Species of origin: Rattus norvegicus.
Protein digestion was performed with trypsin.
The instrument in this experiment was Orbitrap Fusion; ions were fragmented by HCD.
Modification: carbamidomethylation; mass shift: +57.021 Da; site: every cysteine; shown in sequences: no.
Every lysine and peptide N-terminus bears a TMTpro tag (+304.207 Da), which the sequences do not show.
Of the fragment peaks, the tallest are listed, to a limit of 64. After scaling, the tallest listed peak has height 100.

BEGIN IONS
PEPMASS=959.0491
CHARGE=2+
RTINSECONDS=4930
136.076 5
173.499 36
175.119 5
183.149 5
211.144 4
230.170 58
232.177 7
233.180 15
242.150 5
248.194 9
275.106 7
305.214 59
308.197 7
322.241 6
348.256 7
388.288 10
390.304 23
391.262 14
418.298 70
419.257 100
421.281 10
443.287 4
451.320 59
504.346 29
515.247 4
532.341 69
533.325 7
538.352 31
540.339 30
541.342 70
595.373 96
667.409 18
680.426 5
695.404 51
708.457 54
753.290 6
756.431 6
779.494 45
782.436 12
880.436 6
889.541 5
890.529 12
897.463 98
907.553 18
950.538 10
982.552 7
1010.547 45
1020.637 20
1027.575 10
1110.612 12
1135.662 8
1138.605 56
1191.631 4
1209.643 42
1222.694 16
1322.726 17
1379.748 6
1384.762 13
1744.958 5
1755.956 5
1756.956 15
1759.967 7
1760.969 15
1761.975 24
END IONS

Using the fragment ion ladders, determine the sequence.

Neutral precursor mass: 1916.084 Da, from m/z 959.0491 at charge 2+.

Take water plus a proton (19.018) as the start and read the y series from the C-terminus:
y1 451.320: +432.302 = K(+304.21)
y2 538.352: +87.032 = S
y3 595.373: +57.021 = G
y4 708.457: +113.084 = L/I
y5 779.494: +71.037 = A
y6 907.553: +128.059 = Q
y7 1020.637: +113.084 = L/I
y8 1135.662: +115.025 = D
y9 1222.694: +87.032 = S
Spacing between the final y ion and MH+: 694.40 = a gap (residues unknown)

With a proton (1.007) as the starting point, the b ladder from the N-terminus reads:
b1 419.257: +418.250 = N with the terminal +304.21
b2 532.341: +113.084 = L/I
b3 695.404: +163.063 = Y
b4 782.436: +87.032 = S
b5 897.463: +115.027 = D
b6 1010.547: +113.084 = L/I
b7 1138.605: +128.058 = Q
b8 1209.643: +71.038 = A
b9 1322.726: +113.083 = L/I
b10 1379.748: +57.022 = G
Remainder from the last b ion to MH+ minus water: 519.33 = possibly K(+304.21) + S (order not shown)

NLYSDLQALGSK is the matched peptide, and its calculated mass is 1916.086 Da. The masses do not tell L from I, so that choice is not read from the ladders.

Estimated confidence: confident
Fragment annotation: {"419.257": "b1", "897.463": "b5", "595.373": "y3", "532.341": "b2", "305.214": "intact tag", "451.320": "y1", "1138.605": "b7", "708.457": "y4", "695.404": "b3", "1010.547": "b6", "779.494": "y5", "1209.643": "b8", "538.352": "y2", "504.346": "a2", "1020.637": "y7", "907.553": "y6", "667.409": "a3", "1322.726": "b9", "1222.694": "y9", "391.262": "a1", "782.436": "b4", "890.529": "y6-NH3", "1110.612": "a7", "950.538": "precursor-NH3^2+", "1135.662": "y8", "982.552": "a6", "1379.748": "b10", "880.436": "b5-NH3", "136.076": "imm(Y)", "242.150": "internal LQ", "889.541": "y6-H2O", "1191.631": "b8-H2O"}